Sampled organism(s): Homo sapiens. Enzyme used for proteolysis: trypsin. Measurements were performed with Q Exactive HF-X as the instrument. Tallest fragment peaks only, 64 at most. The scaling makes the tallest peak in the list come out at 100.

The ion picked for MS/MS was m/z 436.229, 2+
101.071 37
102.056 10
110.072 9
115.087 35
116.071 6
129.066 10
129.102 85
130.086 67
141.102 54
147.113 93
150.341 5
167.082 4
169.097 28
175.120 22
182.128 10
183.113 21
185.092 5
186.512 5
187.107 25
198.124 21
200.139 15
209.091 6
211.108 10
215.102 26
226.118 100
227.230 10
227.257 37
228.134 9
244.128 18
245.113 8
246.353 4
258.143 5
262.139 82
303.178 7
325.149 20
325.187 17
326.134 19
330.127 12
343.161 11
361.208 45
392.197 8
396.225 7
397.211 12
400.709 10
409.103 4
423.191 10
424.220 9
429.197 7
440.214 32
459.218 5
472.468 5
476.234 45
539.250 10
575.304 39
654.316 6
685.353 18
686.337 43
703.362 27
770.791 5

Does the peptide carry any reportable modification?
None.

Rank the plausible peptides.
APQVDVDK
Conf.: 0.99
Also possible: none

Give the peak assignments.
101.071 imm Q; 129.102 y1-H2O; 130.086 y1-NH3; 141.102 a2; 147.113 y1; 169.097 b2; 187.107 internal VD-CO; 198.124 internal PQ-CO; 200.139 internal QV-CO; 215.102 internal VD; 226.118 internal PQ; 228.134 internal QV; 244.128 y2-H2O; 245.113 y2-NH3; 262.139 y2; 325.187 internal PQV; 330.127 internal DVD; 343.161 internal QVD; 361.208 y3; 392.197 y7-NH3++; 396.225 b4; 400.709 y7++; 429.197 internal VDVD; 440.214 internal PQVD; 476.234 y4; 575.304 y5; 685.353 y6-H2O; 686.337 y6-NH3; 703.362 y6

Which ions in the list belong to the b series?
b2 and b4.

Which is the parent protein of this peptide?
Glycine--tRNA ligase (GARS1, P41250), residues 86 to 93.